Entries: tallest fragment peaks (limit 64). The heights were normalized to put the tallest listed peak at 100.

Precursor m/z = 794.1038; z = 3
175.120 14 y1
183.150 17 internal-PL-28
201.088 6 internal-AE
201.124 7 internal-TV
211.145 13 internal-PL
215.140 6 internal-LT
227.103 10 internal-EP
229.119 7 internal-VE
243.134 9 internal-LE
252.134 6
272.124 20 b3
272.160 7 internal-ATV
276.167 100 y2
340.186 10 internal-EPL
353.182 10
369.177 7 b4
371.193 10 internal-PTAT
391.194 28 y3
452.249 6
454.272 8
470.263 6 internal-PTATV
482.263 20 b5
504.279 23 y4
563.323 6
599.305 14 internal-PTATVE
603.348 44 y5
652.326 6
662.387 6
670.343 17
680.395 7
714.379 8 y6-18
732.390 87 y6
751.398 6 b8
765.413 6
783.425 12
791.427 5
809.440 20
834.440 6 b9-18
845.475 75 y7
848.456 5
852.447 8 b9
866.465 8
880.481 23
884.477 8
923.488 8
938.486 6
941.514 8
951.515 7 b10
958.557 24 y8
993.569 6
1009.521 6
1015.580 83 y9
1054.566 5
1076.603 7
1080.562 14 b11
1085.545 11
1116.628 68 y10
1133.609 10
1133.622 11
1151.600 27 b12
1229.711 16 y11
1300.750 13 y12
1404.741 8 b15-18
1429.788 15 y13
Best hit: AAEPLPTATVEALTGLLEVLDTR
Confidence in the match: 0.99
Alternative assignments: n/a
Elemental formula: C105H178N26O36 | Theoretical neutral mass: 2379.2897 Da | Mass error: -0.1 ppm | Explained intensity: 78% | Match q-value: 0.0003 | Measured neutral mass: 2379.290 Da | Residues the ladder does not order: A1-E3, P6-A8

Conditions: The biological material was derived from Streptomyces rimosus subsp. rimosus. Sample details: material: cells. The proteins were cleaved with trypsin. Spectrometer: Q Exactive HF. Fragment m/z values are singly charged equivalents where a charge could be assigned, and as recorded otherwise.